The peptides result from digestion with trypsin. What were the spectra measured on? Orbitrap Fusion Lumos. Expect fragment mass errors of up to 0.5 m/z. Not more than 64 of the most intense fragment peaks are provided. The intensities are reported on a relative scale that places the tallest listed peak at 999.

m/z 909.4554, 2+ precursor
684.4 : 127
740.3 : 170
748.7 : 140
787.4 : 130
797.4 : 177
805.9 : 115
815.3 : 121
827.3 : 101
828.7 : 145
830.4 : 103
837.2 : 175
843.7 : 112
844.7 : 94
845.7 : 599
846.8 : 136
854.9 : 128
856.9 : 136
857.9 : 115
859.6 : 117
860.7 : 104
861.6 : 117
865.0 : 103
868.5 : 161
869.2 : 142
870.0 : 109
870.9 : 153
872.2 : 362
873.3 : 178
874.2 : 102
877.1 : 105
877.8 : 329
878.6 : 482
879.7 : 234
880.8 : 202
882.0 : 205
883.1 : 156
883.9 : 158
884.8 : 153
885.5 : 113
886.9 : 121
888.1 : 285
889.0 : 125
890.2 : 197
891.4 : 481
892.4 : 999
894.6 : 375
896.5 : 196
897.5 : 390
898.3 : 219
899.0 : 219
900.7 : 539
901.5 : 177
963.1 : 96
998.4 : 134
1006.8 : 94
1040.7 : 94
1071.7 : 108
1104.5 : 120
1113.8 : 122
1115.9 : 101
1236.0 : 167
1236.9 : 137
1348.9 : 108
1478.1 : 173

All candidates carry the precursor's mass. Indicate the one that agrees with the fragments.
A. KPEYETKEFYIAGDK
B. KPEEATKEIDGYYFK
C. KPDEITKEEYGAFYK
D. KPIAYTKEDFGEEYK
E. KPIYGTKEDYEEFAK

KPDEITKEEYGAFYK, option C. The matched b and y ions number 3 for A, 2 for B, 9 for C, 3 for D and 4 for E.

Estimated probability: 98%
Ions assigned:
y6+ 748.7
y7+ 877.8
y8+ 1006.8
y10+ 1236.0
y11+ 1348.9
y12+ 1478.1
y13++ 797.4
y14++ 845.7
precursor-H2O++ 900.7
y10+ 13C 1236.9